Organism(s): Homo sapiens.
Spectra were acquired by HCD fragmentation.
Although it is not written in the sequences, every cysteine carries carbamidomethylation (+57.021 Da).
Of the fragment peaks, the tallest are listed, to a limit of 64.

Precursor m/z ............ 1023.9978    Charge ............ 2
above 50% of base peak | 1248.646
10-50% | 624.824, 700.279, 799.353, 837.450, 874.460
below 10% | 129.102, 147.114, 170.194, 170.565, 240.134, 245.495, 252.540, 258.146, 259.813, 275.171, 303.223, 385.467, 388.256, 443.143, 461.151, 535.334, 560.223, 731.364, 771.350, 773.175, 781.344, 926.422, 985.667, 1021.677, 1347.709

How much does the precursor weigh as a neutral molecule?
(m/z − 1.00728) × 2 = 2045.981 Da.

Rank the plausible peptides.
{"(pyro)-QKEESDVPQWSSQFLQK": 0.99}

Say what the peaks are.
ion	m/z
y1-H2O	129.102
y1	147.114
b2	240.134
y2-NH3	258.146
y2	275.171
y3	388.256
internal-EESD	461.151
y4	535.334
y10^2	624.824
b6	700.279
a7	771.350
b7-H2O	781.344
b7	799.353
y7	837.450
y10	1248.646
y11	1347.709

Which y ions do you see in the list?
y1, y2, y3, y4, y7, y10 and y11.

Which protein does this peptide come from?
Abasic site processing protein HMCES (HMCES, Q96FZ2), residues 305 to 321.